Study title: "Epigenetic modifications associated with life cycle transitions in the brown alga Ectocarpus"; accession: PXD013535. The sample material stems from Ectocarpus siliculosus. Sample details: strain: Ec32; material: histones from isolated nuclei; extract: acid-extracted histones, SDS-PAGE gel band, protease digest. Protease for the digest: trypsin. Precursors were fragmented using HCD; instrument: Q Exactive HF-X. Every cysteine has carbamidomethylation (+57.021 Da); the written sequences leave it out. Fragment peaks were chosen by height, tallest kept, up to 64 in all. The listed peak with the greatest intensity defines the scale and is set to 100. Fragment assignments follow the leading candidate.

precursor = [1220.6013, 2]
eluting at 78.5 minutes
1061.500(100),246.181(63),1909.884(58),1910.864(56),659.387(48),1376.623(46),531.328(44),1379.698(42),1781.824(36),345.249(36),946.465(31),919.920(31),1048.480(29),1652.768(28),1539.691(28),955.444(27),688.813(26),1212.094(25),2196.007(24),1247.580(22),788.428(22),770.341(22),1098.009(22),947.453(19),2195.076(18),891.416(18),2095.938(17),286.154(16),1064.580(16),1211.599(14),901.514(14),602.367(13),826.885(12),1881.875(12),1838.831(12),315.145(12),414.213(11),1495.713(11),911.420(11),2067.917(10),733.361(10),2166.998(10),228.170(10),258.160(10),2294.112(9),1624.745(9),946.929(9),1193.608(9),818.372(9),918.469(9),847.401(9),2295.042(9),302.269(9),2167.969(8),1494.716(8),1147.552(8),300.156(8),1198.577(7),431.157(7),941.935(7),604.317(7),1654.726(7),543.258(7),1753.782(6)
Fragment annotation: 246.181 = y2 +VK, 345.249 = y3 +V, 531.328 = y4 +W, 602.367 = y5 +A, 659.387 = y6 +G, 788.428 = y7 +E, 901.514 = y8 +L, 1064.580 = y9 +Y, 1193.608 = y10 +E, 1379.698 = y11 +W, 1494.716 = y12 +D, 604.317 = b5, 733.361 = b6 +E, 847.401 = b7 +N, 946.465 = b8 +V, 1061.500 = b9 +D, 1247.580 = b10 +W, 1376.623 = b11 +E, 688.813 = b11++, 1539.691 = b12 +Y, 770.341 = b12++, 1652.768 = b13 +L, 826.885 = b13++, 1781.824 = b14 +E, 891.416 = b14++, 1838.831 = b15 +G, 919.920 = b15++, 1909.884 = b16 +A, 955.444 = b16++, 2095.938 = b17 +W, 1048.480 = b17++, 1098.009 = b18++ +V, 2294.112 = b19 +V, 1147.552 = b19++, 228.170 = y2-H2O, 818.372 = b13-NH3++, 911.420 = b15-NH3++, 946.929 = b16-NH3++, 1881.875 = a16, 1211.599 = prec-H2O++, 1212.094 = prec-NH3++, 258.160 = int. WV-CO, 286.154 = int. WV, 300.156 = int. LEG, 315.145 = int. GAW, 414.213 = int. QRE, 431.157 = int. DWE, 1495.713 = y12 iso1
Candidate: FTAQRENVDWEYLEGAWVVK
Conf.: almost certain
Modifications: none
Calculated monoisotopic mass: 2439.1859 Da
Precursor error: +0.9 ppm
Intensity explained: 83%
Cleavages seen: 15 of 19
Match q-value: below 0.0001
Protein: Adhesin domain-containing protein (Esi_0024_0144, D8LJ91)
Location: 251-270
Observed mass: 2439.188 Da